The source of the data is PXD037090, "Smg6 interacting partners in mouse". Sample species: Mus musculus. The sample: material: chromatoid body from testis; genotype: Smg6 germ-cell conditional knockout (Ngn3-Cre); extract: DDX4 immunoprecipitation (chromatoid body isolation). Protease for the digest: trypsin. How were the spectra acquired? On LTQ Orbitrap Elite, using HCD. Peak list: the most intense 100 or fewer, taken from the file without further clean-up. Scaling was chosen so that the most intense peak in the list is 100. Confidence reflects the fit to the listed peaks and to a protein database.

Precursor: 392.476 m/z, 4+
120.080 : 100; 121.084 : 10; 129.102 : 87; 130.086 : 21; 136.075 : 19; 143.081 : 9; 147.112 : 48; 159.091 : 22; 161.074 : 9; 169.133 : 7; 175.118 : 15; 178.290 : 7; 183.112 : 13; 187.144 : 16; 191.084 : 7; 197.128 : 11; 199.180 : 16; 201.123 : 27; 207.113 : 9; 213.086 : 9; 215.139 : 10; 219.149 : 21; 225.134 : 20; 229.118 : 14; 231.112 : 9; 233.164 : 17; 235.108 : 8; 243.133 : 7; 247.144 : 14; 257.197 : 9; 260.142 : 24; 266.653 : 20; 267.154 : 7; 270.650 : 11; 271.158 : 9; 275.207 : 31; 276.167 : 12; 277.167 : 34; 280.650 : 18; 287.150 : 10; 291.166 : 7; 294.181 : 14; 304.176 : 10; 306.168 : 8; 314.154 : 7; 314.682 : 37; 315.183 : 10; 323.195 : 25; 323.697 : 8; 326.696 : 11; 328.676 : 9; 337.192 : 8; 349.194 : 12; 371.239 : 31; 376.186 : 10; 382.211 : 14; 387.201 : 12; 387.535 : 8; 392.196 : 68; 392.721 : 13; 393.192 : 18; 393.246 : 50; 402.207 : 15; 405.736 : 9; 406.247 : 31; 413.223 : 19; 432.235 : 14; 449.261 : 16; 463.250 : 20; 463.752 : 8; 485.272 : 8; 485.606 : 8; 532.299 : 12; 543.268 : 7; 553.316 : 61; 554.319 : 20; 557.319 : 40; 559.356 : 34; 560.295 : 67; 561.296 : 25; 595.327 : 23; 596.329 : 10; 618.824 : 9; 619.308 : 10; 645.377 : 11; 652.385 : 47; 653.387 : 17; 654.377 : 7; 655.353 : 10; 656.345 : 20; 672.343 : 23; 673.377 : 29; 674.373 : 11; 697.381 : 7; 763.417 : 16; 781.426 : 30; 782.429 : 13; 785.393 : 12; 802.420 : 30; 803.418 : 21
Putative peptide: IFRQQLEVFMKK (0.99)
Modifications: none | Elemental formula: C73H119N19O17S | Theoretical neutral mass: 1565.8752 Da | Bond coverage: 8 of 11 | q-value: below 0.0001 | Neutral mass: 1565.875 Da
Ion assignments: Imm-F = 120.080; Imm-F M+1 = 121.084; y1-18 = 129.102; y1-17 = 130.086; y1 = 147.112; a2 = 233.164; y2-18 = 257.197; y2 = 275.207; y5^2 = 326.696; b5-17^2 = 328.676; b5^2 = 337.192; EVF internal = 376.186; y6-18^2 = 382.211; y3 = 406.247; RQQ internal = 413.223; FRQ internal = 432.235; y11^3 = 485.272; y11^3 M+1 = 485.606; y4 = 553.316; y4 M+1 = 554.319; FRQQ internal = 560.295; FRQQ internal M+1 = 561.296; y5 = 652.385; y5 M+1 = 653.387; b5-17 = 656.345; b5 = 673.377; y6-18 = 763.417; y6 = 781.426; y6 M+1 = 782.429